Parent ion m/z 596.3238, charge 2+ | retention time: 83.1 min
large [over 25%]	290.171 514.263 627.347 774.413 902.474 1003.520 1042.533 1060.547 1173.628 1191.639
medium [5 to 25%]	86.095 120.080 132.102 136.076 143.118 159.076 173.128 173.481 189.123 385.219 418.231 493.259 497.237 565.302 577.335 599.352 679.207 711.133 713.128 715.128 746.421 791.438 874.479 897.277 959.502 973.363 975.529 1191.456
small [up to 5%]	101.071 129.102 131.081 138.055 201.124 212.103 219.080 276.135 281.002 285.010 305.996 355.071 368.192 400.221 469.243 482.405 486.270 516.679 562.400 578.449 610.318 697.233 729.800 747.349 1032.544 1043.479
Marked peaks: 86.095 is Imm-L/I, 101.071 is Imm-Q, 120.080 is Imm-F, 131.081 is internal TG-CO, 132.102 is y1, 159.076 is internal TG, 189.123 is y2, 276.135 is internal FQ, 290.171 is y3, 368.192 is b3-NH3, 385.219 is b3, 400.221 is y4-H2O, 418.231 is y4, 486.270 is a4, 493.259 is b8-H2O^2, 497.237 is b4-NH3, 514.263 is b4, 565.302 is y5, 599.352 is a5, 610.318 is b5-NH3, 627.347 is b5, 746.421 is a6, 774.413 is b6, 874.479 is a7, 902.474 is b7, 975.529 is a8, 1003.520 is b8, 1032.544 is a9, 1042.533 is b9-H2O, 1060.547 is b9, 1191.639 is precursor
Suggested sequence: RLDEIFQTGL - 0.99
Modifications: none | Molecular formula: C53H86N14O17 | Theoretical neutral mass: 1190.6295 Da | Share of listed intensity explained: 73% | Bonds covered: 7 of 9 | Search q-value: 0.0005 | Neutral mass: 1190.633 Da | Stretches of unproven order: R1-D3

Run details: Taxonomy: Homo sapiens. Conditions of this sample: run type: fraction series; strain: SK-N-MC expressing HLA-A*02:01; material: cells; health: Ewing sarcoma; treatment: untreated; extract: HLA class I peptides (bb7.2 immunoprecipitation); fraction: 8. Digestion protocol: none (no protease). The mass spectrometer used for acquisition was Orbitrap Fusion.